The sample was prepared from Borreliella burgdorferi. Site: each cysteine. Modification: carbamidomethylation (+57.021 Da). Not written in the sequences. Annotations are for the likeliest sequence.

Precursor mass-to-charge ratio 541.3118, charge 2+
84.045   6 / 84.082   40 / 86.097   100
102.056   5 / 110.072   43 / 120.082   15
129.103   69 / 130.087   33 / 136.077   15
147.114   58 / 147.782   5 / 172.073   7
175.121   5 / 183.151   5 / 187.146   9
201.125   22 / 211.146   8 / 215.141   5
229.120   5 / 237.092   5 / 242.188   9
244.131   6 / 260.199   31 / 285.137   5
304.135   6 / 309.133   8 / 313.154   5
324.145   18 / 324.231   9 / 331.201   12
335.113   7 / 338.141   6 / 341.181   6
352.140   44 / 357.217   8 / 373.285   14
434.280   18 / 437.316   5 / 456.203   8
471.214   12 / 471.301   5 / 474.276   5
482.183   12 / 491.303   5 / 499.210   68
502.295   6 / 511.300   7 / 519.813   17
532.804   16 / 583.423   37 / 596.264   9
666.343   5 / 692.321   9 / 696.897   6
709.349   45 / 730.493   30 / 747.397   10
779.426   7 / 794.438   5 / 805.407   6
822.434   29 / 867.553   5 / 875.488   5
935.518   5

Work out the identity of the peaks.
y1 147.11
y2 260.20
y3 373.29
b5 596.26
b6 709.35
b7 822.43
b8 935.52
y1-H2O 129.10
y1-NH3 130.09
y2-H2O 242.19
b6-NH3 692.32
b7-NH3 805.41
a7 794.44
precursor-NH3++ 532.80
Imm-K-NH3 84.08
Imm-L/I 86.10

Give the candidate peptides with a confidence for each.
[Acetyl]-E[Glu->pyro-Glu]INNTILLK
Certainty: probable, 90%

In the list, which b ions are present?
b5, b6, b7 and b8.